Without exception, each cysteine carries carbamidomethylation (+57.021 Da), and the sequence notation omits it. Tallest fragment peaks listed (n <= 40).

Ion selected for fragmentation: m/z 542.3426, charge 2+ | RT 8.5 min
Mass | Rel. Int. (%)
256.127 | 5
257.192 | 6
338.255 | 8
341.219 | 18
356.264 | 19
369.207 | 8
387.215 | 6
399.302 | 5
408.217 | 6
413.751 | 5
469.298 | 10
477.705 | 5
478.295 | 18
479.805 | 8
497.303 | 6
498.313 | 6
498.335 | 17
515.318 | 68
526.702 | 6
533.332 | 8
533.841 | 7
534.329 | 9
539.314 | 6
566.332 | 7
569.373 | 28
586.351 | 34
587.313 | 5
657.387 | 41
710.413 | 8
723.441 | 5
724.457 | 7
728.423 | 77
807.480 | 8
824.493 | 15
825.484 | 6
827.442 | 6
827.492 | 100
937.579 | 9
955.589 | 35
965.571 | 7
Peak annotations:
515.318,y5
586.351,y6 +A
657.387,y7 +A
728.423,y8 +A
827.492,y9 +V
955.589,y10 +K
478.295,y10++
257.192,b2 +KK
356.264,b3 +V
498.335,b5 +AA
569.373,b6 +A
723.441,b8 +PG
824.493,b9 +T
937.579,b10 +L
469.298,b10++
497.303,y5-H2O
710.413,y8-H2O
338.255,b3-H2O
807.480,b9-NH3
533.332,prec-H2O++
533.841,prec-NH3++
256.127,int. PGT
369.207,int. PGTL
Call: KKVAAAPGTLK - 0.99
PTMs: none
Chemical formula: C49H90N14O13
Calculated mass: 1082.6812 Da
Precursor error: -9.7 ppm
Intensity explained: 82%
Backbone bonds with an ion: 9 of 10
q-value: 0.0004

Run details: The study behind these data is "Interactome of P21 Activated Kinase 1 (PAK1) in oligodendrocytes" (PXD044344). The analysed material came from Rattus norvegicus. Proteolytic enzyme: trypsin. Run on timsTOF Pro.